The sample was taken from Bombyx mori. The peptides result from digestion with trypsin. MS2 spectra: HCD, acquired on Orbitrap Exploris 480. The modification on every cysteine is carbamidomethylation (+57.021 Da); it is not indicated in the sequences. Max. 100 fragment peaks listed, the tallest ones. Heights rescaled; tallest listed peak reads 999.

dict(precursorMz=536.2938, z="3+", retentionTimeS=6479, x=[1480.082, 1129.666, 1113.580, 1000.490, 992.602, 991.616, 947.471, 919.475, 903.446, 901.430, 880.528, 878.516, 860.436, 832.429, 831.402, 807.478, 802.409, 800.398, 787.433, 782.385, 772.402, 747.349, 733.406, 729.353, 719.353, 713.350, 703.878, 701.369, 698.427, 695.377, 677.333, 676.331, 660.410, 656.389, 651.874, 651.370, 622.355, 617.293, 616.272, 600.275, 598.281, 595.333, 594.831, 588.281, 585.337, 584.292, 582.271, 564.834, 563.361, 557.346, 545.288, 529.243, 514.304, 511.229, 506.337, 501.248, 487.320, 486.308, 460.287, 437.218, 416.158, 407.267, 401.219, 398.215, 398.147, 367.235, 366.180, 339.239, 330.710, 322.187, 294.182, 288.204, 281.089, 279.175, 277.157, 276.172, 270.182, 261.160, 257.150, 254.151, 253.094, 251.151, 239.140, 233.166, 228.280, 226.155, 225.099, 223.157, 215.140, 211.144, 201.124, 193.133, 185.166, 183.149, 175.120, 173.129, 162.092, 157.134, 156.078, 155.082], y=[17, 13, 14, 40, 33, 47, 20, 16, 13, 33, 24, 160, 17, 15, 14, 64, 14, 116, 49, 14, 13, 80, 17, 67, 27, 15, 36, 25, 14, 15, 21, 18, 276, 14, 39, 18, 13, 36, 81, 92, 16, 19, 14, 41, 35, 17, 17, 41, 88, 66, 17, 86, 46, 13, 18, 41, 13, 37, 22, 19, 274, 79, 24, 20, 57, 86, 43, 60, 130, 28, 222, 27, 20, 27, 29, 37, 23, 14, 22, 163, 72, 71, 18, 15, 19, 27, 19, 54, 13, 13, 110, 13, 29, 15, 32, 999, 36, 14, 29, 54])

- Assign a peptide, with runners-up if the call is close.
  SLYDHIAFPGVIFK
Posterior probability: 99%

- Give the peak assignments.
  294.182 → y2
407.267 → y3
506.337 → y4
563.361 → y5
660.410 → y6
330.710 → y6(2+)
807.478 → y7
878.516 → y8
564.834 → y10(2+)
703.878 → y12(2+)
201.124 → b2
616.272 → b5
729.353 → b6
800.398 → b7
947.471 → b8
276.172 → y2-18
277.157 → y2-17
782.385 → b7-18
173.129 → a2
588.281 → a5
701.369 → a6
772.402 → a7
919.475 → a8
155.082 → int. PG
223.157 → int. HI-28
225.099 → int. DH-28
233.166 → int. IF-28
251.151 → int. HI
253.094 → int. DH
254.151 → int. PGV
261.160 → int. IF
270.182 → int. GVI
322.187 → int. HIA
366.180 → int. DHI
367.235 → int. PGVI
401.219 → int. FPGV
416.158 → int. YDH
437.218 → int. DHIA
514.304 → int. PGVIF
529.243 → int. LYDH

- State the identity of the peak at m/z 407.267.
  Ion: y3. m/z: 407.267. Corresponds to the last 3 residues (IFK), charge 1+.

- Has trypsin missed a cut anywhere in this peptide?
  Missed cleavages: none.

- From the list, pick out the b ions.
  b2, b5, b6, b7 and b8.

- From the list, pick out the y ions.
  y2, y3, y4, y5, y6, y7, y8, y10 and y12.